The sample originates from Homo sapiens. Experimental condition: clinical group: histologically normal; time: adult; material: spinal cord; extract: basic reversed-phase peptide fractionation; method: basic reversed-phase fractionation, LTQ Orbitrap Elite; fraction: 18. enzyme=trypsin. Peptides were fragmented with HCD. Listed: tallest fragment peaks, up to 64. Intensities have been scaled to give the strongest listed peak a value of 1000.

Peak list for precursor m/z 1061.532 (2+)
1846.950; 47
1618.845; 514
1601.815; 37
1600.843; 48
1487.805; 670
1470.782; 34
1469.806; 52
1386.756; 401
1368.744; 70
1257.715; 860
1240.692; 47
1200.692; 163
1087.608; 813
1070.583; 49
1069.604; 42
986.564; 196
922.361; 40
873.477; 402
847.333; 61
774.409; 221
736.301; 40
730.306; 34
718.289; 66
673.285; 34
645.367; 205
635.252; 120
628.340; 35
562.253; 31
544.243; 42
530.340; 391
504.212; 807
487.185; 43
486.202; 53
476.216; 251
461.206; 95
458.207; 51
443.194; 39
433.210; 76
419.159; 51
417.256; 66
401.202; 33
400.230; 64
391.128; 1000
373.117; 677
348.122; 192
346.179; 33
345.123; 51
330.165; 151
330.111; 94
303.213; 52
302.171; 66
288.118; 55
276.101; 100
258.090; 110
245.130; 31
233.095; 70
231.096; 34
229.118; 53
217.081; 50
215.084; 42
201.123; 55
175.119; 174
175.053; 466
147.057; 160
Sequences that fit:
1. [+43.0058]-MTDIMTEGITIVEDINKR (confidence 99%)
Molecular formula: C88H152N24O32S2
Share of listed intensity explained: 93%
Bond coverage: 17 of 17
Protein's organism: Homo sapiens
Residues the ladder does not order: none
Matched peaks:
| m/z | ion |
|---|---|
| 147.057 | a1 |
| 175.053 | b1 |
| 175.119 | y1 |
| 201.123 | int(DI-CO) |
| 215.084 | int(MT-H2O) |
| 217.081 | int(TD) |
| 229.118 | int(DI) |
| 231.096 | int(TE) |
| 233.095 | int(MT) |
| 245.130 | int(IM) |
| 258.090 | b2-H2O |
| 276.101 | b2 |
| 288.118 | int(TEG) |
| 303.213 | y2 |
| 330.165 | int(TDI) |
| 346.179 | int(IMT) |
| 373.117 | b3-H2O |
| 391.128 | b3 |
| 400.230 | y3-NH3 |
| 401.202 | int(TEGI) |
| 417.256 | y3 |
| 419.159 | int(MTEG) |
| 461.206 | int(TDIM) |
| 476.216 | a4 |
| 486.202 | b4-H2O |
| 504.212 | b4 |
| 530.340 | y4 |
| 628.340 | y5-NH3 |
| 635.252 | b5 |
| 645.367 | y5 |
| 718.289 | b6-H2O |
| 736.301 | b6 |
| 774.409 | y6 |
| 847.333 | b7-H2O |
| 873.477 | y7 |
| 922.361 | b8 |
| 986.564 | y8 |
| 1069.604 | y9-H2O |
| 1070.583 | y9-NH3 |
| 1087.608 | y9 |
| 1200.692 | y10 |
| 1240.692 | y11-NH3 |
| 1257.715 | y11 |
| 1368.744 | y12-H2O |
| 1386.756 | y12 |
| 1469.806 | y13-H2O |
| 1470.782 | y13-NH3 |
| 1487.805 | y13 |
| 1600.843 | y14-H2O |
| 1601.815 | y14-NH3 |
| 1618.845 | y14 |
| 1846.950 | y16 |